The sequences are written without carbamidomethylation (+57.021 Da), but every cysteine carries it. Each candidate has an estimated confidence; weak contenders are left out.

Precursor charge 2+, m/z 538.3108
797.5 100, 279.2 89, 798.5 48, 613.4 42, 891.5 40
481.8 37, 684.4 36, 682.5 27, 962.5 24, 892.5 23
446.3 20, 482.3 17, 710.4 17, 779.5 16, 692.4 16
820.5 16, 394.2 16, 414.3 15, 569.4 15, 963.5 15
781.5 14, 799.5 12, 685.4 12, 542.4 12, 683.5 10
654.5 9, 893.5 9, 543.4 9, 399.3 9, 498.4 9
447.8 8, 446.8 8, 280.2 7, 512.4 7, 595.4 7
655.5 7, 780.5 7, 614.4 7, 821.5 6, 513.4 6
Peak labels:
279.2	y2 +PY
394.2	y3 +D
692.4	y6 +KGL
820.5	y7 +K
891.5	y8 +A
446.3	y8 2+
962.5	y9 +A
481.8	y9 2+
512.4	b5
569.4	b6 +G
682.5	b7 +L
797.5	b8 +D
399.3	b8 2+
447.8	b9 2+ +P
779.5	b8-H2O
654.5	a7
683.5	b7 isotope
798.5	b8 isotope
821.5	y7 isotope
892.5	y8 isotope
963.5	y9 isotope
Peptide: LAAKKGLDPY
Confidence in the match: 0.99
Molecular formula: C50H82N12O14
Bonds covered: 9 of 9
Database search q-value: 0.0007
Source protein: Cytochrome c oxidase subunit 5B, mitochondrial (COX5B, P10606)
Precursor neutral mass: 1074.607 Da
Peptide ends: one end was not made by the enzyme

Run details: Species of origin: Homo sapiens. Retina homogenised, reduced/alkylated, in-solution digestion with trypsin, chymotrypsin or LysC+AspN; Evosep One C18 (30 samples/day), timsTOF Pro 2, positive mode dda-PASEF. Recorded for this sample: material: neural retina; clinical group: healthy (no visual impairment). Protein digestion was performed with chymotrypsin. Data acquired on timsTOF Pro 2. Expect fragment mass errors of up to 0.5 m/z.